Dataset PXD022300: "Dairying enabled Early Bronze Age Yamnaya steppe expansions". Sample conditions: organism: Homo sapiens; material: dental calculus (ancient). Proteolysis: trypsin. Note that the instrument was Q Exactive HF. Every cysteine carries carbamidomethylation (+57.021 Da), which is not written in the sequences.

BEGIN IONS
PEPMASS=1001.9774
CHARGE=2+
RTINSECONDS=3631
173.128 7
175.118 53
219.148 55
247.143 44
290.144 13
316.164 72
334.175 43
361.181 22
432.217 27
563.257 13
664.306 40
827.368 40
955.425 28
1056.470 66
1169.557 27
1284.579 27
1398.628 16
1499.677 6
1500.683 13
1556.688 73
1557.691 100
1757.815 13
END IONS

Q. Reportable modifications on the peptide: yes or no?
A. No, there is none to report.

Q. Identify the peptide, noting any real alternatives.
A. FVSIGTNDLTQYTMAADR (0.99)

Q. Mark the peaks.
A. 175.118 is y1, 219.148 is a2, 247.143 is b2, 290.144 is y2, 316.164 is b3-H2O, 334.175 is b3, 361.181 is y3, 432.217 is y4, 563.257 is y5, 664.306 is y6, 827.368 is y7, 955.425 is y8, 1056.470 is y9, 1169.557 is y10, 1284.579 is y11, 1398.628 is y12, 1499.677 is y13, 1556.688 is y14, 1557.691 is y14 M+1

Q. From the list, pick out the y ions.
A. y1, y2, y3, y4, y5, y6, y7, y8, y9, y10, y11, y12, y13 and y14.

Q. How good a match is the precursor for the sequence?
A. Using the theoretical m/z of 1001.9806, one obtains an error of -3.2 ppm.

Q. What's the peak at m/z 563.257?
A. Assignment for m/z 563.257: y5, i.e. the last 5 residues (MAADR), charge 1+.